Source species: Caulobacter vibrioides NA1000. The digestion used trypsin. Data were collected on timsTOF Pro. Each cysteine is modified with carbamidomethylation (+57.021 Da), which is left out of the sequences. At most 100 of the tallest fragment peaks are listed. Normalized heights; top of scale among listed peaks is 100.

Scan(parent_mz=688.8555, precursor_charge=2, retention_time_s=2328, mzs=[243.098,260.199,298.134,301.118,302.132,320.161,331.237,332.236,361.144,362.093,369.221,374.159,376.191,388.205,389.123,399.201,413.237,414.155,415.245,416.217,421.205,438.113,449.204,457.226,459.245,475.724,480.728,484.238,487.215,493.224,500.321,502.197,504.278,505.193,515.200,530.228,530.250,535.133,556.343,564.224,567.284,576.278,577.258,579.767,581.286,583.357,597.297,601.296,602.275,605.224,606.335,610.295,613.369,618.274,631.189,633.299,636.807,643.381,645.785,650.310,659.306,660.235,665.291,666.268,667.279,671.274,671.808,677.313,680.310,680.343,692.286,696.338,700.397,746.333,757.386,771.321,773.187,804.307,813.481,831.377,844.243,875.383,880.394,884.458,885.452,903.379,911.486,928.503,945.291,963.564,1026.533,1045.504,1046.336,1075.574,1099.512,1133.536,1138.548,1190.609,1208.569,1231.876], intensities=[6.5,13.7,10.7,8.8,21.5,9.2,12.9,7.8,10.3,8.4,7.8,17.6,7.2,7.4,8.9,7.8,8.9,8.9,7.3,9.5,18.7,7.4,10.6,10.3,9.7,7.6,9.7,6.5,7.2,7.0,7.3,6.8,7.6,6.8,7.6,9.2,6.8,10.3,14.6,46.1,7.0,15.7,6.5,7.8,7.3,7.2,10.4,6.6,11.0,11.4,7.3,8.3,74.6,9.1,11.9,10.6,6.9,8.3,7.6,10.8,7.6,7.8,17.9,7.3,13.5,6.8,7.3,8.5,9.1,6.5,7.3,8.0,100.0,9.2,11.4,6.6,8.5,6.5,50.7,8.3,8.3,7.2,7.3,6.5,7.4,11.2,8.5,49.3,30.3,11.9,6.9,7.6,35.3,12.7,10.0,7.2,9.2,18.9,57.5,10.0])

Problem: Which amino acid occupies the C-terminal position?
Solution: Lysine, i.e. K.

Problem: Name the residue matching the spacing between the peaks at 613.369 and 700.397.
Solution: Gap of 87.028 observed, consistent with residue mass 87.032 for serine (S).

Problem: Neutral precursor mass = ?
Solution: Mass (neutral) 1375.696 Da, computed as (m/z − 1.00728) × 2.

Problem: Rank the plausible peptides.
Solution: SVDFDLSGGPAALK
P(correct): 99%

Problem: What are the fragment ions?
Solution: y8 700.397, y7 613.369, y9 813.481, y10 928.503, b5 564.224, b3 302.132, y12 1190.609, a4 421.205, y6 556.343, y2 260.199, y3 331.237, y11 1075.574, b4 449.204, b12-H2O 1099.512, b7-H2O 746.333, b6 677.313, y10-NH3 911.486, b6-H2O 659.306, prec-NH3^2 680.343

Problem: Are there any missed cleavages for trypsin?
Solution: There are none.

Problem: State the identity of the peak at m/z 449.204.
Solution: The signal at m/z 449.204 is annotated b4: the first 4 residues (SVDF), charge 1+.

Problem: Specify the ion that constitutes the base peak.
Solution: The peak at m/z 700.397 is assigned to y8, which represents the last 8 residues (SGGPAALK), charge 1+.